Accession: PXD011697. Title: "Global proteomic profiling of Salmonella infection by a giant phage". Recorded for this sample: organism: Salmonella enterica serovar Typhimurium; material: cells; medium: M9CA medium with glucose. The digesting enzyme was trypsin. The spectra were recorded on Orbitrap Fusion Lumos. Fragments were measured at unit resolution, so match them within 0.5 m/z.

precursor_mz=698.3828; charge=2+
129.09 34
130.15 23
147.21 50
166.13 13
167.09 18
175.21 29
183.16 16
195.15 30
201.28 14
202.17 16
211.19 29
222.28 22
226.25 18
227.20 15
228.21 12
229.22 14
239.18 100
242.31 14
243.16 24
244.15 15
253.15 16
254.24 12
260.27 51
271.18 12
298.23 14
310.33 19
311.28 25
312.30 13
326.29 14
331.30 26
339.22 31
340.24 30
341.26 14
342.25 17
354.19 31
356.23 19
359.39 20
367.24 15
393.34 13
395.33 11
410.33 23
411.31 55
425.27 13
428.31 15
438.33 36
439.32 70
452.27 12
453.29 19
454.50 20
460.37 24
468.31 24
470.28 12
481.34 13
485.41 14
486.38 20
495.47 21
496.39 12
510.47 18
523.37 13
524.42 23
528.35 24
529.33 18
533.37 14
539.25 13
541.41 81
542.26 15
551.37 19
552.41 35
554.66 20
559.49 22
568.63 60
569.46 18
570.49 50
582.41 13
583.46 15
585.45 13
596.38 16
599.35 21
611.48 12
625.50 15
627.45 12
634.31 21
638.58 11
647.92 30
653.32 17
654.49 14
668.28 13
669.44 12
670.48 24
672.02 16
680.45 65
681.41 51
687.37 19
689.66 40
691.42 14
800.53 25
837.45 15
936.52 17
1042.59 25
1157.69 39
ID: THDNKLQVEAIK (confidence 0.99)
Modifications: none | Molecular formula: C60H102N18O20 | Monoisotopic mass: 1394.7518 Da | Precursor error: -0.5 ppm | Cleavages seen: 11 of 11 | Measured neutral mass: 1394.751 Da
Interpreted peaks: {"129.09": "y1-H2O", "147.21": "y1", "211.19": "a2", "239.18": "b2", "260.27": "y2", "326.29": "a3", "331.30": "y3", "354.19": "b3", "460.37": "y4", "468.31": "b4", "541.41": "y5-H2O", "542.26": "y5-H2O 13C", "559.49": "y5", "596.38": "b5", "647.92": "y11 2+", "670.48": "y6-NH3", "687.37": "y6", "689.66": "precursor-H2O 2+", "691.42": "b6-H2O", "800.53": "y7", "837.45": "b7", "936.52": "b8", "1042.59": "y9", "1157.69": "y10"}